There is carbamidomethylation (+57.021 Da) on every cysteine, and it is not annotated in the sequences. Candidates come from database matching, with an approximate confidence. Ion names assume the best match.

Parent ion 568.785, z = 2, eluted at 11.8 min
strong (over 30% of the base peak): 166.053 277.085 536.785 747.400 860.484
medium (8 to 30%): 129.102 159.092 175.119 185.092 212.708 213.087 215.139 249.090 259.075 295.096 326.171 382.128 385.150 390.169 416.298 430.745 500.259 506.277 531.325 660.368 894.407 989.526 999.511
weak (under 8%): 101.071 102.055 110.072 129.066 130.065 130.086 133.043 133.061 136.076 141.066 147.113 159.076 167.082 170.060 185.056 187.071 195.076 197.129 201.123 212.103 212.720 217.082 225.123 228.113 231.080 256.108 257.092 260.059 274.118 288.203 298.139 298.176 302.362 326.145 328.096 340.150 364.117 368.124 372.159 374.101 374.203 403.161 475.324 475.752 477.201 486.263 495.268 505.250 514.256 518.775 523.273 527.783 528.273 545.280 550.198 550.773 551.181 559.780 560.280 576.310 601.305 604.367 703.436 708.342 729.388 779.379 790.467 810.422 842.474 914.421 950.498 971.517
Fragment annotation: y1 (175.119) | y2 (288.203) | y3 (416.298) | y4 (531.325) | y5 (660.368) | y6 (747.400) | y6^2 (374.203) | y7 (860.484) | y7^2 (430.745) | y8 (989.526) | y8^2 (495.268) | b2 (277.085) | b3 (390.169) | b4 (477.201) | y6-18 (729.388) | y7-18 (842.474) | y8-18 (971.517) | y8-18^2 (486.263) | b2-64 (213.087) | b2-18 (259.075) | b3-64 (326.171) | b3-18 (372.159) | a2 (249.090) | prec-64^2 (536.785) | prec-18^2 (559.780) | LS internal (201.123) | SE internal (217.082) | E immonium (102.055) | prec-18^2 iso1 (560.280)
Best hit: M(ox)ELSEDKIR - very strong, 99%
Chemical formula: C46H81N13O18S | Share of listed intensity explained: 56% | Cleavages seen: 8 of 8 | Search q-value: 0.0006 | Observed mass: 1135.555 Da

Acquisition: Biological source: Legionella pneumophila. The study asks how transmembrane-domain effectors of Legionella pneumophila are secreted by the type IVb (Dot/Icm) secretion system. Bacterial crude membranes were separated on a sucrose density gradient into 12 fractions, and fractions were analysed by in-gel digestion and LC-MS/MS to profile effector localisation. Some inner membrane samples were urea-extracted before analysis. The protease here was trypsin. Instrument = Q Exactive; fragmentation = HCD.